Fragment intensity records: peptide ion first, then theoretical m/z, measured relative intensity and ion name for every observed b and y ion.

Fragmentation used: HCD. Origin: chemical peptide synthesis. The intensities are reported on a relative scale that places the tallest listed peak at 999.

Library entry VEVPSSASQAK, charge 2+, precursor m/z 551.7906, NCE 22
229.118; 629 b(2)+
328.187; 370 b(3)+
388.201; 280 y(8)++
437.735; 310 y(9)++
591.310; 10 y(6)+
678.342; 30 y(7)+
775.394; 999 y(8)+
874.463; 170 y(9)+
1003.505; 10 y(10)+

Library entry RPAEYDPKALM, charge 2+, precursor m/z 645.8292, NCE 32
150.058; 30 y(1)+
263.142; 40 y(2)+
454.241; 40 b(4)+
462.274; 20 y(4)+
479.243; 30 b(8)++
514.762; 240 b(9)++
559.327; 140 y(5)+
571.304; 90 b(10)++
617.304; 30 b(5)+
732.331; 999 b(6)+
829.384; 60 b(7)+
957.479; 60 b(8)+
1028.516; 30 b(9)+

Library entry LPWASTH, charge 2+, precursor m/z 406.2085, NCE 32
156.077; 849 y(1)+
211.144; 100 b(2)+
257.124; 280 y(2)+
301.140; 20 y(5)++
344.156; 340 y(3)+
349.666; 999 y(6)++
415.194; 729 y(4)+
601.273; 879 y(5)+
698.326; 140 y(6)+

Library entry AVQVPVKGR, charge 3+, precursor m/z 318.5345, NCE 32
171.113; 50 b(2)+
175.119; 150 y(1)+
232.140; 90 y(2)+
278.682; 250 y(5)++
328.216; 10 y(6)++
360.235; 270 y(3)+
459.304; 200 y(4)+
556.357; 999 y(5)+
655.425; 80 y(6)+

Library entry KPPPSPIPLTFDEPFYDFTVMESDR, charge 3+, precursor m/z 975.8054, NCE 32
175.119; 410 y(1)+
226.155; 270 b(2)+
377.178; 300 y(3)+
464.287; 80 b(9)++
506.221; 210 y(4)+
507.293; 60 b(5)+
514.811; 100 b(10)++
637.261; 749 y(5)+
645.858; 110 b(12)++
717.429; 749 b(7)+
736.329; 480 y(6)+
753.832; 300 y(12)++
758.906; 90 b(14)++
837.377; 729 y(7)+
927.566; 330 b(9)+
984.445; 739 y(8)+
1028.614; 320 b(10)+
1099.472; 999 y(9)+
1175.682; 190 b(11)+
1262.536; 989 y(10)+
1290.709; 340 b(12)+
1409.604; 400 y(11)+
1419.752; 819 b(13)+
1506.657; 799 y(12)+
1635.700; 50 y(13)+
1663.873; 70 b(15)+

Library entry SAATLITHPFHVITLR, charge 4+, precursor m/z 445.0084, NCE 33
159.076; 609 b(2)+
175.119; 140 y(1)+
230.114; 60 b(3)+
288.203; 20 y(2)+
331.161; 20 b(4)+
369.735; 210 y(6)++
373.886; 30 y(9)+++
389.251; 230 y(3)+
407.568; 30 y(10)+++
443.269; 60 y(7)++
482.958; 60 y(12)+++
491.795; 480 y(8)++
502.335; 380 y(4)+
516.640; 30 y(13)+++
560.325; 270 y(9)++
601.403; 270 y(5)+
610.849; 310 y(10)++
658.377; 40 b(7)+
667.391; 420 y(11)++
723.933; 270 y(12)++
738.462; 160 y(6)+
774.456; 60 y(13)++
885.531; 100 y(7)+
982.583; 999 y(8)+
1119.642; 40 y(9)+
1220.690; 30 y(10)+

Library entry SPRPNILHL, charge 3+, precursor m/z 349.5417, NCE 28
132.102; 205 y(1)+
171.100; 82 b(3)++
248.168; 27 y(4)++
269.161; 999 y(2)+
276.648; 27 b(5)++
341.193; 205 b(3)+
353.716; 192 y(6)++
382.245; 356 y(3)+
431.767; 342 y(7)++
480.293; 835 y(8)++
495.329; 82 y(4)+
552.289; 342 b(5)+
609.372; 68 y(5)+
665.373; 68 b(6)+
706.425; 96 y(6)+
778.457; 137 b(7)+

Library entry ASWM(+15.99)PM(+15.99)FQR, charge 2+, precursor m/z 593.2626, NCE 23
159.076; 20 b(2)+
175.119; 40 y(1)+
303.178; 30 y(2)+
345.156; 130 b(3)+
421.188; 70 y(6)++
450.246; 30 y(3)+
492.191; 280 b(4)+
514.228; 440 y(7)++
557.744; 100 y(8)++
597.281; 10 y(4)+
694.334; 999 y(5)+
841.370; 230 y(6)+
1011.406; 20 b(8)+
1027.449; 50 y(7)+

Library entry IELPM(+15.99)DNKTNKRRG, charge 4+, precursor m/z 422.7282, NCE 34
232.140; 20 y(2)+
243.134; 160 b(2)+
325.193; 20 y(8)+++
366.217; 50 y(6)++
412.547; 30 y(10)+++
430.265; 50 y(7)++
444.898; 999 y(11)+++
482.593; 40 y(12)+++
487.286; 360 y(8)++
544.800; 370 y(9)++
600.306; 40 b(5)+
618.317; 260 y(10)++
666.844; 320 y(11)++
731.427; 20 y(6)+

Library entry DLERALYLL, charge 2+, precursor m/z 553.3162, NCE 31
132.102; 200 y(1)+
229.118; 20 b(2)+
245.186; 160 y(2)+
293.153; 10 b(5)++
349.695; 10 b(6)++
431.227; 20 b(7)++
514.262; 30 b(4)+
585.299; 80 b(5)+
698.383; 430 b(6)+
861.446; 999 b(7)+
877.514; 70 y(7)+
974.531; 320 b(8)+

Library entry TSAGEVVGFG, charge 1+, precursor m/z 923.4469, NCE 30
223.108; 160 y(2)+
317.146; 270 b(4)+
379.198; 200 y(4)+
446.188; 999 b(5)+
545.257; 939 b(6)+
644.325; 240 b(7)+
701.346; 190 b(8)+

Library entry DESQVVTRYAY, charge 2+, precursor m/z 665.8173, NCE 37
182.081; 270 y(1)+
245.077; 659 b(2)+
253.118; 70 y(2)+
332.109; 100 b(3)+
416.182; 20 y(3)+
458.230; 10 b(8)++
460.167; 100 b(4)+
559.236; 90 b(5)+
572.283; 150 y(4)+
673.330; 519 y(5)+
772.399; 999 y(6)+
871.467; 739 y(7)+
915.453; 120 b(8)+
999.526; 150 y(8)+
1078.516; 50 b(9)+
1086.558; 230 y(9)+
1149.553; 30 b(10)+

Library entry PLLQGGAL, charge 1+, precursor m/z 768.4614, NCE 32
132.102; 30 y(1)+
203.139; 40 y(2)+
211.144; 999 b(2)+
260.160; 20 y(3)+
317.182; 60 y(4)+
324.228; 539 b(3)+
445.241; 390 y(5)+
452.287; 549 b(4)+
509.308; 210 b(5)+
558.325; 240 y(6)+
566.330; 120 b(6)+
637.367; 300 b(7)+
671.409; 30 y(7)+